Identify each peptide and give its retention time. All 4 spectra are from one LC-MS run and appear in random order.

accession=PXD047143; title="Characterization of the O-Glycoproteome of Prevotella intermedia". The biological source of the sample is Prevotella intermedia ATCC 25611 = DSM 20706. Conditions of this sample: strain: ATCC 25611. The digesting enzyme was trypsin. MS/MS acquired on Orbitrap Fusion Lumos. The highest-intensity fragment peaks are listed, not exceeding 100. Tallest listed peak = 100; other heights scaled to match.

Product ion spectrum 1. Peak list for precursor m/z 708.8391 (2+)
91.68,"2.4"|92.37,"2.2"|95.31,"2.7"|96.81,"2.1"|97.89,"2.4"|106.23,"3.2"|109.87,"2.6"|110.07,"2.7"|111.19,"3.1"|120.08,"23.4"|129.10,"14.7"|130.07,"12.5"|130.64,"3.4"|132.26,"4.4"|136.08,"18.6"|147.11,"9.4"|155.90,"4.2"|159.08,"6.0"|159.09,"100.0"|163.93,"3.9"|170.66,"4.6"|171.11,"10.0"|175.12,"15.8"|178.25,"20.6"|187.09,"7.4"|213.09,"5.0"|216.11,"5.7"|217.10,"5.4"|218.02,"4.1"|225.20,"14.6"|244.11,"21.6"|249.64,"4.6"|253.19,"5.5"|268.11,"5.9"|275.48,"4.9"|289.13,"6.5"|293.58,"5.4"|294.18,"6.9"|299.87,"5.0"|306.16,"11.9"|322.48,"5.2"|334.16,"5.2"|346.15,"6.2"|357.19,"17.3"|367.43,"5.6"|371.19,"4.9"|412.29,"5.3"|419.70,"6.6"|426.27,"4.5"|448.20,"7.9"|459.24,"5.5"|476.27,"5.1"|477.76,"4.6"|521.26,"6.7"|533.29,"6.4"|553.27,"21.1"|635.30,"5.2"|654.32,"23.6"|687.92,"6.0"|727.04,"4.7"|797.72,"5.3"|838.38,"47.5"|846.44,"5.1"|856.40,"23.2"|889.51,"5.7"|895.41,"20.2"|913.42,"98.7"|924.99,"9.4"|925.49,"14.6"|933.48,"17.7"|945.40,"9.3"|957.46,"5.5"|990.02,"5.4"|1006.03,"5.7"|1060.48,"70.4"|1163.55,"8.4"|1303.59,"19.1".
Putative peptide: IGWFGW[Oxidation]TGSYAR
Confidence: high, 90%
Ion assignments:
* 120.08 = imm(F)
* 136.08 = imm(Y)
* 159.09 = imm(W)
* 171.11 = b2
* 175.12 = y1
* 216.11 = GW-CO internal
* 244.11 = GW internal
* 306.16 = WF-CO internal
* 334.16 = WF internal
* 357.19 = b3
* 419.70 = y7-H2O++
* 448.20 = GWFG internal
* 553.27 = y5
* 654.32 = y6
* 838.38 = y7-H2O
* 856.40 = y7
* 895.41 = y8-H2O
* 913.42 = y8
* 1060.48 = y9
* 1303.59 = y11
Retention time: 44.4 min

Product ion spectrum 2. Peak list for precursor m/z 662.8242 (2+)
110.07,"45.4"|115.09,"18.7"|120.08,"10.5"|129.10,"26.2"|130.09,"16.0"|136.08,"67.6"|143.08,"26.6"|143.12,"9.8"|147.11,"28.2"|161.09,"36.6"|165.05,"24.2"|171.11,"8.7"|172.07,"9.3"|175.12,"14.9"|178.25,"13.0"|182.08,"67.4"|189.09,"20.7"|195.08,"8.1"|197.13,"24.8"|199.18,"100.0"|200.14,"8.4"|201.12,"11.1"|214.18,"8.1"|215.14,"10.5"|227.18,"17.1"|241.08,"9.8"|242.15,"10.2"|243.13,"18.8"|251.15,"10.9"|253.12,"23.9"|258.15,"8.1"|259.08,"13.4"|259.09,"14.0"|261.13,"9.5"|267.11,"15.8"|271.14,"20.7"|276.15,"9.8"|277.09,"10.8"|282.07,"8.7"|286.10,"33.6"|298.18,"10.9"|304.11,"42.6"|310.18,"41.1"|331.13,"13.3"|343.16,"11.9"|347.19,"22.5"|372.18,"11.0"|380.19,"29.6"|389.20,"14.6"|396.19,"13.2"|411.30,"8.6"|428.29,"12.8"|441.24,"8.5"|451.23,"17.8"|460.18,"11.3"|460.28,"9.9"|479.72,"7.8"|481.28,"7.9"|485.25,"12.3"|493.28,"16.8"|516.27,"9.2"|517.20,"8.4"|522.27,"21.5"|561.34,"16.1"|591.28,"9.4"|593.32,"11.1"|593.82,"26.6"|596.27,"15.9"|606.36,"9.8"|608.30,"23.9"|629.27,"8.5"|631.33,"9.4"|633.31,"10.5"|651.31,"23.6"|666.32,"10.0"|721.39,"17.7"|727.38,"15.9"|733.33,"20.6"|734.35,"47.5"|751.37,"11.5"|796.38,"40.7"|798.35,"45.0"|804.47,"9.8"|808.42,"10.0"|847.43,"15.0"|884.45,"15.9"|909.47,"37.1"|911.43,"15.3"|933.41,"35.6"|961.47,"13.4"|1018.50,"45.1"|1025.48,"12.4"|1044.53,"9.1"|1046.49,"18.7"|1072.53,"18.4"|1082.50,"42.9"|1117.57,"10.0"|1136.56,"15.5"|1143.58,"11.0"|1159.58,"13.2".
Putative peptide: TSDILEHIYAY
Confidence: high, 95%
Ion assignments:
* 110.07 = imm(H)
* 136.08 = imm(Y)
* 161.09 = a2
* 182.08 = y1
* 189.09 = b2
* 253.12 = y2
* 286.10 = b3-H2O
* 304.11 = b3
* 380.19 = LEH internal
* 485.25 = HIYA internal
* 493.28 = ILEH internal
* 666.32 = y5
* 796.38 = b7
* 909.47 = b8
* 1044.53 = a9
* 1072.53 = b9
* 1136.56 = y9
* 1143.58 = b10
Retention time: 44.6 min

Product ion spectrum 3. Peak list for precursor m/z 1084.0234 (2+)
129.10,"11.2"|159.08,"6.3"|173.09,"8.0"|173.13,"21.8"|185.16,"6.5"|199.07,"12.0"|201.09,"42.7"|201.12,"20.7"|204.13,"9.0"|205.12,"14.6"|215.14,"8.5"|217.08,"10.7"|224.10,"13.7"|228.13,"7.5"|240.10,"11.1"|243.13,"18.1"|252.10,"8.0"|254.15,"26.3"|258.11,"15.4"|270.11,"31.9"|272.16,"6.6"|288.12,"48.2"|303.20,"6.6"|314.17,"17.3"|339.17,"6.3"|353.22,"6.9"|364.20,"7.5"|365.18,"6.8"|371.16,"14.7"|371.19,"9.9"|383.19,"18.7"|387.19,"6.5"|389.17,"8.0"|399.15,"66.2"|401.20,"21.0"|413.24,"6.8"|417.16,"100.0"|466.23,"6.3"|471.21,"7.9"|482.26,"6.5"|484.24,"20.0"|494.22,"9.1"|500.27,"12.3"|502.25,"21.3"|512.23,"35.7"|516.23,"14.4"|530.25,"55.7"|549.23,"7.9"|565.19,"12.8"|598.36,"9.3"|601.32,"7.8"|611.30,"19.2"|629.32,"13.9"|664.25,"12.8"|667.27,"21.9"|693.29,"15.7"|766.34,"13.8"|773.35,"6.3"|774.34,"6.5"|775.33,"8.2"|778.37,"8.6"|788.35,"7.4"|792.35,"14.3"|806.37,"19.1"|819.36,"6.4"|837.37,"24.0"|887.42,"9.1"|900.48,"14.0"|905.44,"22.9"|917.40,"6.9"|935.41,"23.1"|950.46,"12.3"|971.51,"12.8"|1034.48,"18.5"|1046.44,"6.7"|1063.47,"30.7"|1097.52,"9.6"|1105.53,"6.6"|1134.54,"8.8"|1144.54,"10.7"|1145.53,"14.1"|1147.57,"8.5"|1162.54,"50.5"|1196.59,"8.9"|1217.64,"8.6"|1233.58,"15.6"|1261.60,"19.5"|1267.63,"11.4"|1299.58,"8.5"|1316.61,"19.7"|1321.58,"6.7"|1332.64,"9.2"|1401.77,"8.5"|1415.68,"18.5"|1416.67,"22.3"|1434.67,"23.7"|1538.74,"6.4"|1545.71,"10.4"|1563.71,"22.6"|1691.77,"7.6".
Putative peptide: ESAEIVGDNYDKIEQVATVS
Confidence: very high, 99%
Ion assignments:
* 199.07 = b2-H2O
* 205.12 = y2
* 217.08 = b2
* 254.15 = VAT-H2O internal
* 270.11 = b3-H2O
* 272.16 = VAT internal
* 288.12 = b3
* 314.17 = AEI internal
* 371.19 = IEQ internal
* 389.17 = a4
* 399.15 = b4-H2O
* 401.20 = SAEI internal
* 413.24 = AEIV internal
* 417.16 = b4
* 502.25 = a5
* 512.23 = b5-H2O
* 530.25 = b5
* 601.32 = a6
* 611.30 = b6-H2O
* 629.32 = b6
* 1321.58 = b12
* 1416.67 = b13-H2O
* 1434.67 = b13
* 1538.74 = y14
* 1545.71 = b14-H2O
* 1563.71 = b14
* 1691.77 = b15
Retention time: 42.7 min

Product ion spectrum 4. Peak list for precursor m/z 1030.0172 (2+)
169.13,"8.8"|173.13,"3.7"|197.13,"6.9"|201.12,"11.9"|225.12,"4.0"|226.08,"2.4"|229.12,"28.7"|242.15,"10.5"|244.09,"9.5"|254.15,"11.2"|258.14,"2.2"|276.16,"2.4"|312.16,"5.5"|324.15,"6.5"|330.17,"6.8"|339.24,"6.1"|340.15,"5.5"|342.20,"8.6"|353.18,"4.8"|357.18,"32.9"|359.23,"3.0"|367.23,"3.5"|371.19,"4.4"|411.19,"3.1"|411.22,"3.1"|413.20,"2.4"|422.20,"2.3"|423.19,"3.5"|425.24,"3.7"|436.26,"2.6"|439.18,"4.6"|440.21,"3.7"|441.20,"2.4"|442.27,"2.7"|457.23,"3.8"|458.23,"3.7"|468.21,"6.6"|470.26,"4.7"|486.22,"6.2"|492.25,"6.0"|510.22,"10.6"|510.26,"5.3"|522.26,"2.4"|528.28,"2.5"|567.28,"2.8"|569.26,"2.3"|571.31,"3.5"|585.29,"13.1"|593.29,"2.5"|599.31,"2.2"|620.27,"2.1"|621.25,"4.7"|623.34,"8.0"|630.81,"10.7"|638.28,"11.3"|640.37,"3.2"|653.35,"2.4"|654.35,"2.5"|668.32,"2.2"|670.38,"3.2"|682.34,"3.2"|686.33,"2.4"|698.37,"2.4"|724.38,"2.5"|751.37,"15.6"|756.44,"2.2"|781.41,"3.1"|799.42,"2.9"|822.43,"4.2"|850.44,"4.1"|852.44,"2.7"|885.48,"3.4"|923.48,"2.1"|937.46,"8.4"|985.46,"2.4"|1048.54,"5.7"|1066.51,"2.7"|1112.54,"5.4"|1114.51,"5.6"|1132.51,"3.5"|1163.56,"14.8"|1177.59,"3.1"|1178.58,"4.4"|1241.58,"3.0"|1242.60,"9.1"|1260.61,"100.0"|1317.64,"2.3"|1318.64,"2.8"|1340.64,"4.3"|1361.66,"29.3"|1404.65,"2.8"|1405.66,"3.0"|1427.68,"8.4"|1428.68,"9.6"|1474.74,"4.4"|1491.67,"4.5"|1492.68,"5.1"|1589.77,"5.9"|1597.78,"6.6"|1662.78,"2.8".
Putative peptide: VELQDITPPESVLQAM[Dioxidation]EK
Confidence: high, 90%
Ion assignments:
* 201.12 = a2
* 229.12 = b2
* 242.15 = LQ internal
* 244.09 = QD internal
* 258.14 = y2-H2O
* 276.16 = y2
* 312.16 = DIT-H2O internal
* 324.15 = PPE internal
* 330.17 = DIT internal
* 342.20 = b3
* 353.18 = ELQ-H2O internal
* 357.18 = LQD internal
* 371.19 = ELQ internal
* 411.19 = PPES internal
* 413.20 = PESV internal
* 439.18 = y3
* 442.27 = a4
* 458.23 = QDIT internal
* 470.26 = b4
* 486.22 = ELQD internal
* 510.22 = y4
* 510.26 = PPESV internal
* 567.28 = b5-H2O
* 585.29 = b5
* 620.27 = y5-H2O
* 621.25 = y5-NH3
* 623.34 = PPESVL internal
* 630.81 = y11++
* 638.28 = y5
* 654.35 = PESVLQ internal
* 670.38 = a6
* 698.37 = b6
* 751.37 = y6
* 781.41 = b7-H2O
* 799.42 = b7
* 850.44 = y7
* 937.46 = y8
* 1066.51 = y9
* 1163.56 = y10
* 1242.60 = y11-H2O
* 1260.61 = y11
* 1361.66 = y12
* 1474.74 = y13
* 1589.77 = y14
Retention time: 45.3 min